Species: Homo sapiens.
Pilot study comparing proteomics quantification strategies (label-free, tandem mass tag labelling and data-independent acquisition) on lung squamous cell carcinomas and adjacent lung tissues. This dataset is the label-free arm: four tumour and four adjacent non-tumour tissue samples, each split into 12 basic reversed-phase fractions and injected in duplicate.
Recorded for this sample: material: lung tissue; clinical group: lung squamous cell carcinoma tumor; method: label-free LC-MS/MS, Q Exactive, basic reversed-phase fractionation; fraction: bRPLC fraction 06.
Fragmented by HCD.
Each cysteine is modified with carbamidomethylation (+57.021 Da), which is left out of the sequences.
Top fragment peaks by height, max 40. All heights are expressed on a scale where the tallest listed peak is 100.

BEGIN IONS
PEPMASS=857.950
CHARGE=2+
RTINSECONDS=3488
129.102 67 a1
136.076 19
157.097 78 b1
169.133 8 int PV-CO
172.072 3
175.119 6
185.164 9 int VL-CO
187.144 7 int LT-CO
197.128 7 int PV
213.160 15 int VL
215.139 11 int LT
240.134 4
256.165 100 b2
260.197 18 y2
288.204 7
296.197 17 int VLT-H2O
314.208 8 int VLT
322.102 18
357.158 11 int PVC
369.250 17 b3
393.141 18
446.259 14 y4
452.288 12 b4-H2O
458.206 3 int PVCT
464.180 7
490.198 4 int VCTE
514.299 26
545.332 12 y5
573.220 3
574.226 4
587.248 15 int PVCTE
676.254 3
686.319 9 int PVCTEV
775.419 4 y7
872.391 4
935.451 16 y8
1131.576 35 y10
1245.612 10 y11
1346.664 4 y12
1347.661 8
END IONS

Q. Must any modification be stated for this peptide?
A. Yes, namely carbamylation on the N-terminus.

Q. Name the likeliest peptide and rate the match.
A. [Carbamyl]-IVLTNPVCTEVGEKI (0.90)